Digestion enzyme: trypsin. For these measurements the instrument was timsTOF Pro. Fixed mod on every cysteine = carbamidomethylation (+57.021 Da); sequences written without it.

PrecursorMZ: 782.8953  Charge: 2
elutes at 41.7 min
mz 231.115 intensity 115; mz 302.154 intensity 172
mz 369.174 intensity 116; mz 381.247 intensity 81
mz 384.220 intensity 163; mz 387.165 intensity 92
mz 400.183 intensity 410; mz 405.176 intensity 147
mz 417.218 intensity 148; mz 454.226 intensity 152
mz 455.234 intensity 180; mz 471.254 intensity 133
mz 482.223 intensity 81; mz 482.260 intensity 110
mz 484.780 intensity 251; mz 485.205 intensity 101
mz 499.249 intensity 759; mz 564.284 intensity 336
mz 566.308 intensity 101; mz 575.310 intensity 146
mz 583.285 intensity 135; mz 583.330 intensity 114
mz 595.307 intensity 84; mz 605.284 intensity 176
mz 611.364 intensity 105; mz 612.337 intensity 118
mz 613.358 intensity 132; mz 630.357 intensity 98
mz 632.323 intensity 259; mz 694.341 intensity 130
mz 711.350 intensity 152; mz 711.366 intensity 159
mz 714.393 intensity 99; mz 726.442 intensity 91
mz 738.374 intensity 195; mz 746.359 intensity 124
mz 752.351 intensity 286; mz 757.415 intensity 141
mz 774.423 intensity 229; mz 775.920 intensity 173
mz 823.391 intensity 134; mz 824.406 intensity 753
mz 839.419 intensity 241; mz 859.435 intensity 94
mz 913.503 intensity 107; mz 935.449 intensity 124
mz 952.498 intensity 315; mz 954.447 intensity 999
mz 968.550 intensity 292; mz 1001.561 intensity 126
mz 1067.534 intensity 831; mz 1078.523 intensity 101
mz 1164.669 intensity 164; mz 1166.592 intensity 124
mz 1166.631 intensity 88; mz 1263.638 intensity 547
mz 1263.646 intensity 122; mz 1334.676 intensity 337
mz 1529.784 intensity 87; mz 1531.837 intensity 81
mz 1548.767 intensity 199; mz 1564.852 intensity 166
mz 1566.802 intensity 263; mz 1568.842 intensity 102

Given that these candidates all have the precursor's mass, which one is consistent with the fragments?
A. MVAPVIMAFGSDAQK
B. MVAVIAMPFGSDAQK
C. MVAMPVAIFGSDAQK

A - MVAPVIMAFGSDAQK.

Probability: 99%
Interpreted peaks: y(6) (605.284), y(7) (752.351), y(8) (823.391), y(9) (954.447), y(10) (1067.534), y(11) (1166.592), y(12) (1263.638), y(12)^2+ (632.323), y(13) (1334.676), b(2) (231.115), b(3) (302.154), b(6) (611.364), internal APVI (381.247)
Probably mixed in: DLGNVIESYTEVAR, charge 2, m/z 783.39; its peaks: b(4) (400.183), b(5) (499.249), y(5) (575.310), b(6) (612.337), y(6) (738.374)